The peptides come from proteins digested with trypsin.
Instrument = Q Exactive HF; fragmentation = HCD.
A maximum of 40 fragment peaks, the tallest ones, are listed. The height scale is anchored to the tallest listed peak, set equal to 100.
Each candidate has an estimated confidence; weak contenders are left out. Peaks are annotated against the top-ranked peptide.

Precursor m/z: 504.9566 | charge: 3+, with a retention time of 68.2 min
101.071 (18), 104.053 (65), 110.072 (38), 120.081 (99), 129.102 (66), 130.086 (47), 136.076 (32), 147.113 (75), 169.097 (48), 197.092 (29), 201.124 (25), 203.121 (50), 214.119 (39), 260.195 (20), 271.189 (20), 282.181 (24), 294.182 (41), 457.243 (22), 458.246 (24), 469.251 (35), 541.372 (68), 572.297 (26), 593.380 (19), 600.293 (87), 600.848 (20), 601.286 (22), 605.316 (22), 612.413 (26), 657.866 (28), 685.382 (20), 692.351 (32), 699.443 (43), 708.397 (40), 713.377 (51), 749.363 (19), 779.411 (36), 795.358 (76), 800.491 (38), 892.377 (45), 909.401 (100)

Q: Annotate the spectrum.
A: y1 +K 147.113 | y2 +L 260.195 | y5 +PAL 541.372 | y5++ 271.189 | y6 +A 612.413 | y7 +S 699.443 | y8 +T 800.491 | b4 469.251 | b5 +M 600.293 | b6 +L 713.377 | y1-H2O 129.102 | y1-NH3 130.086 | a5 572.297 | a6 685.382 | int(PAL) 282.181 | Q immonium 101.071 | M immonium 104.053

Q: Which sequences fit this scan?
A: RPQSMLTSAPALLK
Probability: 99%

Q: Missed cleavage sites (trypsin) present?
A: The peptide contains none.